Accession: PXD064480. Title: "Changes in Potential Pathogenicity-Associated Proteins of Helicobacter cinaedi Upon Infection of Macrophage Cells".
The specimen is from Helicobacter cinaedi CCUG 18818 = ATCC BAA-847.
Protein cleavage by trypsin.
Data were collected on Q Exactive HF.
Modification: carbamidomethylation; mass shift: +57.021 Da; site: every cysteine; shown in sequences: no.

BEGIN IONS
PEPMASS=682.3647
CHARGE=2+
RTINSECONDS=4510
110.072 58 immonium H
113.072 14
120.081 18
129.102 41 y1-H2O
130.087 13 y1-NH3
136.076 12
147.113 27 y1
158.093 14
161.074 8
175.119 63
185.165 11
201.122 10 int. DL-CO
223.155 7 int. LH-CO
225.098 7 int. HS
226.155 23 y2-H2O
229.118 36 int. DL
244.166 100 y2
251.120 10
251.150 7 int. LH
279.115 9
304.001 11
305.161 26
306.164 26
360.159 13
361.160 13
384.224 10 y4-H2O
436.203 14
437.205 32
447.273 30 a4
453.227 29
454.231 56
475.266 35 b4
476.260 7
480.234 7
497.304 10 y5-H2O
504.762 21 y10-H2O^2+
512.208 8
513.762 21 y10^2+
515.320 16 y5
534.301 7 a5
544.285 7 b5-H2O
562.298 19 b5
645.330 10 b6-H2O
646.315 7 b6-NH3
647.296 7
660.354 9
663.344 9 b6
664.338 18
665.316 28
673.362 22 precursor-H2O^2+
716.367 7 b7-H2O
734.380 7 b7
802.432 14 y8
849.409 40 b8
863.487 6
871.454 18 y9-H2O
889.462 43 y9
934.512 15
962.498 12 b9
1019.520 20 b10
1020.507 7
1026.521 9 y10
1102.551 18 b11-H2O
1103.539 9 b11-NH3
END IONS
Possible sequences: {"[Gln->pyro-Glu]-QILHSTADLGTPK": "firm"}
Modifications: cyclisation to pyroglutamate on the N-terminus | Precursor error: +0.4 ppm | Share of listed intensity explained: 60% | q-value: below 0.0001 | Neutral mass: 1362.715 Da | Stretches of unproven order: Q1-L3